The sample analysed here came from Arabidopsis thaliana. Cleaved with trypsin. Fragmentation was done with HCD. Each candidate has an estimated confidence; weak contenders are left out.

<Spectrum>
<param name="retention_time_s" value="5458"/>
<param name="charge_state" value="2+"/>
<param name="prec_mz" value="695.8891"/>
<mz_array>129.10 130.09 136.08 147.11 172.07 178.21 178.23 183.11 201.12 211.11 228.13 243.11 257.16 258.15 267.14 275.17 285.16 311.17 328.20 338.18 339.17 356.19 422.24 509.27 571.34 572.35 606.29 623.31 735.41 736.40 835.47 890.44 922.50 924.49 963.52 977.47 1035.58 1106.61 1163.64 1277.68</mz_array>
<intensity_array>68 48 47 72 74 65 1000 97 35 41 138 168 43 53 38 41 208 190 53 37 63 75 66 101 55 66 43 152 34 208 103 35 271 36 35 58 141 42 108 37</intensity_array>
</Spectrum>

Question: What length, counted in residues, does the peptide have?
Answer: It has 13 residues.

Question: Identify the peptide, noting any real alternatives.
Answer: INGALSVINSFQK
Confidence in the match: 99%
Also possible: n/a

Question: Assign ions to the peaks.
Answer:
147.11,y1 +K
275.17,y2 +Q
422.24,y3 +F
509.27,y4 +S
623.31,y5 +N
736.40,y6 +I
835.47,y7 +V
922.50,y8 +S
1035.58,y9 +L
1106.61,y10 +A
1163.64,y11 +G
1277.68,y12 +N
228.13,b2 +IN
285.16,b3 +G
356.19,b4 +A
129.10,y1-H2O
130.09,y1-NH3
258.15,y2-NH3
606.29,y5-NH3
211.11,b2-NH3
267.14,b3-H2O
338.18,b4-H2O
339.17,b4-NH3
257.16,a3
328.20,a4
172.07,NG internal
183.11,LS-H2O internal
201.12,LS internal
243.11,NGA internal